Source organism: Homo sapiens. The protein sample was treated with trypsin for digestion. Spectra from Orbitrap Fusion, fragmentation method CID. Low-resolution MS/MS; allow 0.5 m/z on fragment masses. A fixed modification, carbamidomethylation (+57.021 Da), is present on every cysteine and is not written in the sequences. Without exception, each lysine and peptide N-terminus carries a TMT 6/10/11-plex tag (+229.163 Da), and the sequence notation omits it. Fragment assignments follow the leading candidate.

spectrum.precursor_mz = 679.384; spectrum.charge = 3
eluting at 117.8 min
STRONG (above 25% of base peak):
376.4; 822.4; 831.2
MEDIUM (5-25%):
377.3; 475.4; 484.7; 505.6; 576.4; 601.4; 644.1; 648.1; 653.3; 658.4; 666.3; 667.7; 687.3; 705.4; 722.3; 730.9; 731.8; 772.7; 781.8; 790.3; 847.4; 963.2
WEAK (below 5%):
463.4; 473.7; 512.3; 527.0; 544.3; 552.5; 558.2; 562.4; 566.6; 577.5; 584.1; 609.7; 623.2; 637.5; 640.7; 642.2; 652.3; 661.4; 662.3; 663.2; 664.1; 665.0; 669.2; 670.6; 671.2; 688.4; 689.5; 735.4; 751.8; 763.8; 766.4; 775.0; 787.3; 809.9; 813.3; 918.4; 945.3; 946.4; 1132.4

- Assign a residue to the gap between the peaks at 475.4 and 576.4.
  They sit 101.0 apart, and that matches threonine (T) (residue mass 101.0).

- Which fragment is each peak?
  376.4 [y1 +K], 475.4 [y2 +V], 576.4 [y3 +T], 705.4 [y4 +E], 847.4 [y14++], 735.4 [b5], 666.3 [b11++], 781.8 [b13++ +ET], 831.2 [b14++ +V], 772.7 [b13-H2O++], 377.3 [y1 isotope], 577.5 [y3 isotope]

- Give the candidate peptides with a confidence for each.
  LASM(+15.99)SPIGTDLETVK 0.99